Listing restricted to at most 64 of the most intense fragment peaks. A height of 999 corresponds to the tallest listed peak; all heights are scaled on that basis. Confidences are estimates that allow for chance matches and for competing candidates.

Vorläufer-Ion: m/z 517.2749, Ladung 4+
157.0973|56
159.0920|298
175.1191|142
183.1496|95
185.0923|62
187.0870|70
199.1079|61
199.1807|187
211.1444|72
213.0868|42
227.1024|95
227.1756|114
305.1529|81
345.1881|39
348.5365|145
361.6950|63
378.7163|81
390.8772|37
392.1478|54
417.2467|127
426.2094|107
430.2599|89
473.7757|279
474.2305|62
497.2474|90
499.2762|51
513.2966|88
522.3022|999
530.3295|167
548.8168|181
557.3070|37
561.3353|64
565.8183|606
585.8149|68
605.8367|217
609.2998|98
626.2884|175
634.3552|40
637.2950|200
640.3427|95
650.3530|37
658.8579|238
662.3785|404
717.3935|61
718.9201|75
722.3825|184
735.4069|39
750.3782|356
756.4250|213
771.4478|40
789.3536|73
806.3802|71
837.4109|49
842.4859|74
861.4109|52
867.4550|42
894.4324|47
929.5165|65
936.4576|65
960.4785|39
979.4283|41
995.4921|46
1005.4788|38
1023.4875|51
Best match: STREYLWSPSAARLVSSR (prob. 99%)
Modified residues: none | Chemical formula: C90H144N28O28 | Calculated mass: 2065.0705 Da | Mass error: +0.0 ppm | Matched intensity: 55% | Bond coverage: 10 of 17 | Protein: Neuropilin-2 (Nrp2, O35375) | Taxon: Mus musculus | Observed mass: 2065.070 Da
Fragment ions:
y1	175.1191
y5	561.3353
y8^2+	430.2599
y9^2+	473.7757
y10^2+	522.3022
y10^3+	348.5365
y11^2+	565.8183
y12^2+	658.8579
b3	345.1881
b4	474.2305
b5	637.2950
b6	750.3782
b7	936.4576
b8	1023.4875
y7-17	771.4478
y8-17	842.4859
y9-17	929.5165
y10-18^2+	513.2966
y11-17^2+	557.3070
b8-18	1005.4788
a5	609.2998
a6	722.3825
a8	995.4921
int SP-28	157.0973
int SP	185.0923
Imm-W	159.0920

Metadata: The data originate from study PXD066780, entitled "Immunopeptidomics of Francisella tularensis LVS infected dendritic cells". The study identifies MHC class II peptides from Francisella tularensis presented by mouse bone marrow-derived dendritic cells infected with the LVS strain or its dsbA deletion mutant, with lipopolysaccharide-stimulated uninfected cells as controls. It also compares the proteomes of in vitro cultured LVS and LVS dsbA mutant bacteria by label-free quantitation. The peptides were measured without protease digestion. Data acquired on Q Exactive.